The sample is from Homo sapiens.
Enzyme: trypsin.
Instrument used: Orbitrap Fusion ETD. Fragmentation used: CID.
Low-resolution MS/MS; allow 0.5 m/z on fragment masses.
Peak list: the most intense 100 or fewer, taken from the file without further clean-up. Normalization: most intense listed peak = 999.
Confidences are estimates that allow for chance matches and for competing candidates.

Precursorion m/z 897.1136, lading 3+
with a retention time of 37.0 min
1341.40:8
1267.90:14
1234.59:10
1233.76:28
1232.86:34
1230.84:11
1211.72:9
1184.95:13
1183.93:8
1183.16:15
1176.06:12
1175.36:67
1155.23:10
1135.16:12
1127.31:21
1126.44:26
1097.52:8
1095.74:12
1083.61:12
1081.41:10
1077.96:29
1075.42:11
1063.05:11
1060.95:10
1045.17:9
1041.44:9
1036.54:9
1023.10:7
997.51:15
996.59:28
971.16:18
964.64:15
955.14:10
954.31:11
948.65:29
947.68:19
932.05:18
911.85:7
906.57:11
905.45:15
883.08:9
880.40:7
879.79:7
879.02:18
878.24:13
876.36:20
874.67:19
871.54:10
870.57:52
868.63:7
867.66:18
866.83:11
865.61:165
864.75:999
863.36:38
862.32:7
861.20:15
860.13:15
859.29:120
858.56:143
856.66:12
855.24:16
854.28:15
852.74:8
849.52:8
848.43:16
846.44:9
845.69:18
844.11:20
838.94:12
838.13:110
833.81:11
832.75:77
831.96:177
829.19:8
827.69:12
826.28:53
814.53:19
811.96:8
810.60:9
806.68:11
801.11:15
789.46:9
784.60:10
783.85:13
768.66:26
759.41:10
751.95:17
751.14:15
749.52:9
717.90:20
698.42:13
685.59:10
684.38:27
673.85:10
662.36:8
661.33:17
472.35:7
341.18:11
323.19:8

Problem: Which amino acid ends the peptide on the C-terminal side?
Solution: Glutamine, i.e. Q.

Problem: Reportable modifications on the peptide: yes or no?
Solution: Yes. Modification list: a TMT 6/10/11-plex tag on the N-terminus, phosphorylation on T4, phosphorylation on Y5, a TMT 6/10/11-plex tag on K9 and a TMT 6/10/11-plex tag on K12.

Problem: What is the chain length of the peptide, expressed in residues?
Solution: 15 amino acid residues.

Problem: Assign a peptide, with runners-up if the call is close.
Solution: [TMT6plex]-NQET[Phospho]Y[Phospho]ETLK[TMT6plex]HEK[TMT6plex]PPQ (prob. 0.85); or [TMT6plex]-NQET[Phospho]YET[Phospho]LK[TMT6plex]HEK[TMT6plex]PPQ (prob. 0.05); or [TMT6plex]-NQETY[Phospho]ET[Phospho]LK[TMT6plex]HEK[TMT6plex]PPQ (prob. 0.05)

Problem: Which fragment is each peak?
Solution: y8++ = 717.90, y9++ = 768.66, b9++ = 863.36, b4-H3PO4 = 684.38, precursor-H3PO4+++ = 864.75

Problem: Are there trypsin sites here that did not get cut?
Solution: 1; cleavage was missed after K9.

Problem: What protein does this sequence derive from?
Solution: High affinity immunoglobulin epsilon receptor subunit gamma (FCER1G, P30273), residues 72 to 86.

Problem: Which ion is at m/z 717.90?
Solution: Assignment for m/z 717.90: y8++, i.e. the last 8 residues (LKHEKPPQ), charge 2+.